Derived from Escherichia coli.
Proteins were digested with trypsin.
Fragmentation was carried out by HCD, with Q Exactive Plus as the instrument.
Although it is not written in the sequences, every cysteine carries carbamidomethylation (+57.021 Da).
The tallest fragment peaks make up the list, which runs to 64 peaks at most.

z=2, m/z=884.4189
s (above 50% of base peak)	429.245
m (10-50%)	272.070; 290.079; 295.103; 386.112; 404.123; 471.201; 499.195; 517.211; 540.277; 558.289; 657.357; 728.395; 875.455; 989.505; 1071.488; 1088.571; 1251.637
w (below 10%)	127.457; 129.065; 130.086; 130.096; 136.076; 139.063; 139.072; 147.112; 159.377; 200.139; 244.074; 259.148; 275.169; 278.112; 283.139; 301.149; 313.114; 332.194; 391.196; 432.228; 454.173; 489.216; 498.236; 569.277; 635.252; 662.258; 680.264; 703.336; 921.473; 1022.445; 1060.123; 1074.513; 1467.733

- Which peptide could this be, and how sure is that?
  ECNIYVNFAVEPGQK, firm, 99%

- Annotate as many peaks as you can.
  130.086 (y1-NH3) | 136.076 (imm Y) | 147.112 (y1) | 272.070 (b2-H2O) | 275.169 (y2) | 283.139 (internal-PGQ) | 290.079 (b2) | 332.194 (y3) | 386.112 (b3-H2O) | 391.196 (internal-NIY) | 404.123 (b3) | 429.245 (y4) | 489.216 (a4) | 499.195 (b4-H2O) | 517.211 (b4) | 540.277 (y5-H2O) | 558.289 (y5) | 657.357 (y6) | 662.258 (b5-H2O) | 680.264 (b5) | 728.395 (y7) | 875.455 (y8) | 989.505 (y9) | 1022.445 (b8-H2O) | 1088.571 (y10) | 1251.637 (y11)

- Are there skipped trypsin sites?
  The peptide contains none.